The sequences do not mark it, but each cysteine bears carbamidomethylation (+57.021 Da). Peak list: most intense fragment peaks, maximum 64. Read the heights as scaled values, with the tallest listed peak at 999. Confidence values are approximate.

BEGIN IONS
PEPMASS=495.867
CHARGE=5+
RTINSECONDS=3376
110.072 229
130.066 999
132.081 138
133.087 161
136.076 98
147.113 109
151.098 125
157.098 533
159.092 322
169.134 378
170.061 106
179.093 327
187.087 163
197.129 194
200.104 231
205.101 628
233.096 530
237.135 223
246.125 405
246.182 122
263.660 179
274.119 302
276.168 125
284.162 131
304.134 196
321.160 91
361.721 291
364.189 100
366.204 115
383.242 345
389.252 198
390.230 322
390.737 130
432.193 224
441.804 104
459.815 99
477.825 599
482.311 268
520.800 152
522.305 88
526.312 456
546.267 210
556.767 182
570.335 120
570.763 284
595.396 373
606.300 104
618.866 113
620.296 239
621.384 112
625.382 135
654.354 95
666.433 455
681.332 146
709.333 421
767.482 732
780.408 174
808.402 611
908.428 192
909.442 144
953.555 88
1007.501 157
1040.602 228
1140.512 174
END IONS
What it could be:
  TMAQPPVHDYVPVSWTALVHVK (99%)
Elemental formula: C115H175N29O30S; Intensity explained: 42%; Bonds covered: 15 of 21; Source protein: Rhophilin-1 (RHPN1, Q8TCX5); Observed mass: 2474.299 Da
Assigned peaks: {"110.07": "imm H", "136.08": "imm Y", "147.11": "y1", "159.09": "imm W", "205.10": "a2", "233.10": "b2", "246.18": "y2", "284.16": "PVS internal", "304.13": "b3", "383.24": "y3", "432.19": "b4", "482.31": "y4", "520.80": "y9++", "546.27": "PPVHD internal", "570.34": "y10++", "570.76": "b10++", "595.40": "y5", "618.87": "y11++", "620.30": "b11++", "666.43": "y6", "709.33": "PPVHDY internal", "767.48": "y7", "953.56": "y8", "1040.60": "y9", "1140.51": "b10"}

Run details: The sample is from Homo sapiens. The peptides come from proteins digested with trypsin. Method used for fragmentation: HCD.